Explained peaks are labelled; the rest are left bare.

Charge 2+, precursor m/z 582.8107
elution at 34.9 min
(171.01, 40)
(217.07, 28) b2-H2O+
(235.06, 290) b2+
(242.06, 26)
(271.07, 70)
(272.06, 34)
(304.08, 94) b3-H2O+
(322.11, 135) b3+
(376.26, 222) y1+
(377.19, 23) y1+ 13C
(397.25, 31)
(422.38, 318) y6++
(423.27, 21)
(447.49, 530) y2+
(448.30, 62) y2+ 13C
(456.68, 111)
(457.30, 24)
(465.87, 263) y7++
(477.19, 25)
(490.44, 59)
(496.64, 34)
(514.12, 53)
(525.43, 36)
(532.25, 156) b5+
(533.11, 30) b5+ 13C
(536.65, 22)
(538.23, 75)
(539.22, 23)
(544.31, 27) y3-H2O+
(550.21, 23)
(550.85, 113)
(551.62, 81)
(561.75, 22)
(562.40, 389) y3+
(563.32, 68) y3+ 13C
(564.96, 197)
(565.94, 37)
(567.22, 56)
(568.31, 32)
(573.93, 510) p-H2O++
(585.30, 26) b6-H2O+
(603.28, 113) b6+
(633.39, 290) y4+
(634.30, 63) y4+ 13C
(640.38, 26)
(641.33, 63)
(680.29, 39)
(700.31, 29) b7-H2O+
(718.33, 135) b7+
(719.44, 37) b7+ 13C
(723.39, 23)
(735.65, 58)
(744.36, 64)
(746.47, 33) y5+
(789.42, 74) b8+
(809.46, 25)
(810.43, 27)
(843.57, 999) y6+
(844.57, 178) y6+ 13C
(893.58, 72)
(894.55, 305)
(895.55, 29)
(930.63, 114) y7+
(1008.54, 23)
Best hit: M(ox)SSPLADAK(tmt) (99%)
PTMs: oxidation on M1 and a TMT 6/10/11-plex tag on K9; Formula: C46[13C]4H86N11[15N]O17S; Monoisotopic mass: 1163.6059 Da; Mass error: +0.8 ppm; Matched intensity: 72%; Bond coverage: 7 of 8; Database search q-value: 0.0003; From protein: Nuclear pore complex protein Nup153 (NUP153, P49790); Protein positions: 318-326; Precursor neutral mass: 1163.607 Da; Stretches of unproven order: M1-S2

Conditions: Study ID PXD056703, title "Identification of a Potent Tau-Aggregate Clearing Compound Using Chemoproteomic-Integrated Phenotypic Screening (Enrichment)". Source species: Homo sapiens. Chemoproteomic target identification for a tau-aggregate clearing compound: SH-SY5Y cells were treated with photoaffinity/alkyne probe compounds with or without excess competitor compound, and probe-labelled proteins were enriched and quantified by TMT multiplexing. The study aims to find the protein targets (e.g. ER thioredoxin-domain proteins) that mediate tau aggregate clearance. Conditions of this sample: strain: SH-SY5Y; material: cell lysate; extract: streptavidin enrichment of probe-labelled proteins. Protease for the digest: trypsin. The mass spectrometer used was Orbitrap Fusion Lumos, with CID as the fragmentation method. Fragment m/z values are accurate only to about 0.5.